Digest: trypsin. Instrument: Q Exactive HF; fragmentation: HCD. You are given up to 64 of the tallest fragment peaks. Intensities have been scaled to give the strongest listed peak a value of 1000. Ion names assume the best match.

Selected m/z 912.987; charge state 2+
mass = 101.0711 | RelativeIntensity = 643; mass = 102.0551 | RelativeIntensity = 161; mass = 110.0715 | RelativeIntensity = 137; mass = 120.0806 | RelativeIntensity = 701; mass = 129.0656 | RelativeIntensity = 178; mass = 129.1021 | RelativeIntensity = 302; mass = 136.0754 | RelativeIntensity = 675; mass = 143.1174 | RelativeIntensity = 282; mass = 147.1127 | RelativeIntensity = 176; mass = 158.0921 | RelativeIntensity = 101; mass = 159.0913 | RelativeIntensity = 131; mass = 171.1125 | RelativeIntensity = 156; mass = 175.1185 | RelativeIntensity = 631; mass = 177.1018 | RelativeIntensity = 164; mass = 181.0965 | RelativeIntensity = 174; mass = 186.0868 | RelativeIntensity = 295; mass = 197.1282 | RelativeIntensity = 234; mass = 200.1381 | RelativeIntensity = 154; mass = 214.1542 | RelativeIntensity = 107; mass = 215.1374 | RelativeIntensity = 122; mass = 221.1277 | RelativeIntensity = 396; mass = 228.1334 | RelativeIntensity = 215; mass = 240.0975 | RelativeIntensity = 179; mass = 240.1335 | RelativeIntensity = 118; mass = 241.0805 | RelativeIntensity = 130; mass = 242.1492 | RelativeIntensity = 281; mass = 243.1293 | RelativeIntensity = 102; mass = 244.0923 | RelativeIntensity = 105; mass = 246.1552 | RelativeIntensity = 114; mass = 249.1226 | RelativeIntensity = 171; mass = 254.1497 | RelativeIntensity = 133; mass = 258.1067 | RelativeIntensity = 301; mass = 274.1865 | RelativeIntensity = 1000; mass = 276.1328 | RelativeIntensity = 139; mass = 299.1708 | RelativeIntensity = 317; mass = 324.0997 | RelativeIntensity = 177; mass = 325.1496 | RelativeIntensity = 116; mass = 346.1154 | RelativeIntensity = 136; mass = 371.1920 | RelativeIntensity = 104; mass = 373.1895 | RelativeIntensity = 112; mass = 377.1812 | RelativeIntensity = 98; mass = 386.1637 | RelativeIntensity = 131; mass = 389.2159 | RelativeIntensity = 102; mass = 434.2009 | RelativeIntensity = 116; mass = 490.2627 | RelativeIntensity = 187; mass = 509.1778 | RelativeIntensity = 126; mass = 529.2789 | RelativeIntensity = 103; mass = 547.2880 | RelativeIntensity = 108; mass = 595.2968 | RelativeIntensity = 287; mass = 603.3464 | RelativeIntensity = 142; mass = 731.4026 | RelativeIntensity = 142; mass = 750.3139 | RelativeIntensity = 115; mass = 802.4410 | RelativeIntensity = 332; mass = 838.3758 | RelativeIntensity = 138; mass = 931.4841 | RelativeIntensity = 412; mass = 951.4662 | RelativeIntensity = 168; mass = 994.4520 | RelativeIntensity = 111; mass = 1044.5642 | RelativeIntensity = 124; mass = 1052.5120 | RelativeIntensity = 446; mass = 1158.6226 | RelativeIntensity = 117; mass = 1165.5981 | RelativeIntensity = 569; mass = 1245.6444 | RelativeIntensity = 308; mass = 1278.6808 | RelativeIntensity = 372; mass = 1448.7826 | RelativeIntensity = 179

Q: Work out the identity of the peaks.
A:
  175.1185 y1 +R
  246.1552 y2 +A
  595.2968 y4 +YW
  838.3758 y6 +QD
  951.4662 y7 +L
  1052.5120 y8 +T
  1165.5981 y9 +L
  1278.6808 y10 +I
  1448.7826 y12 +GL
  249.1226 b2 +TF
  377.1812 b3 +Q
  434.2009 b4 +G
  547.2880 b5 +L
  158.0921 y1-NH3
  529.2789 b5-H2O
  221.1277 a2
  299.1708 int QGL
  101.0711 immonium Q
  120.0806 immonium F
  136.0754 immonium Y
  159.0913 immonium W

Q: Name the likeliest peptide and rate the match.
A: TFQGLILTLQDYWAR
Posterior probability: 0.99
Runners-up: none in contention
Probably co-isolated: YC(cam)GQLQMIQEQISNLEAQITDVR (3+, m/z 913.11): y2 274.1865, b2 324.0997, y3 389.2159, y4 490.2627, b4 509.1778, y5 603.3464, y6 731.4026, y7 802.4410, y8 931.4841, b8 994.4520, y9 1044.5642, y11 1245.6444